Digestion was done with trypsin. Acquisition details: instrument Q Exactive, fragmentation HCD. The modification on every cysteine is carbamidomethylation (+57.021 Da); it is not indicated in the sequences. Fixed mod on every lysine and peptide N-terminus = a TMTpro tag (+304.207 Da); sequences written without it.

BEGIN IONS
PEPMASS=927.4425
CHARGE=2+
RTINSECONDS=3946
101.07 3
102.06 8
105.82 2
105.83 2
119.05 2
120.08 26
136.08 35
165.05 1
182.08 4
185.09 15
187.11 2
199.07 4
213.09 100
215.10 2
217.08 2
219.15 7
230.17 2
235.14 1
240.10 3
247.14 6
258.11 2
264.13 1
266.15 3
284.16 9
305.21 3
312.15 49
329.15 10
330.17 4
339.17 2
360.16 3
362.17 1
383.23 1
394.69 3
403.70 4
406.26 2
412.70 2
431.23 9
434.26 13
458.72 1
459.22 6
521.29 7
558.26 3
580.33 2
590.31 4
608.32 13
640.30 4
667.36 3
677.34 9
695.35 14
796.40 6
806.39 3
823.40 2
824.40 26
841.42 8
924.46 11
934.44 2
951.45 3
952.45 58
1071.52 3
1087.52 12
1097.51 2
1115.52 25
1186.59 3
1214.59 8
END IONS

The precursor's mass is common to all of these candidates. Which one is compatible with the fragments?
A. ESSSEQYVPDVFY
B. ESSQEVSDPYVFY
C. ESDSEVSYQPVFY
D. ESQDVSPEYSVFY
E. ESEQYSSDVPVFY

Answer: A
The number of matched b and y ions is 11 for A, 5 for B, 5 for C, 4 for D and 5 for E.

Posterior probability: 0.99
Marked peaks: 182.08 = y1, 329.15 = y2, 640.30 = y5, 434.26 = b1, 521.29 = b2, 608.32 = b3, 695.35 = b4, 824.40 = b5, 952.45 = b6, 1115.52 = b7, 1214.59 = b8, 590.31 = b3-H2O, 677.34 = b4-H2O, 806.39 = b5-H2O, 934.44 = b6-H2O, 1097.51 = b7-H2O, 406.26 = a1, 580.33 = a3, 667.36 = a4, 796.40 = a5, 924.46 = a6, 1087.52 = a7, 1186.59 = a8, 185.09 = int. PD-CO, 187.11 = int. DV-CO, 199.07 = int. SE-H2O, 213.09 = int. PD, 215.10 = int. DV, 217.08 = int. SE, 219.15 = int. VF-CO, 240.10 = int. EQ-H2O, 247.14 = int. VF, 258.11 = int. EQ, 312.15 = int. VPD, 362.17 = int. DVF, 459.22 = int. PDVF, 101.07 = immonium Q, 102.06 = immonium E, 120.08 = immonium F, 136.08 = immonium Y, 305.21 = cleaved tag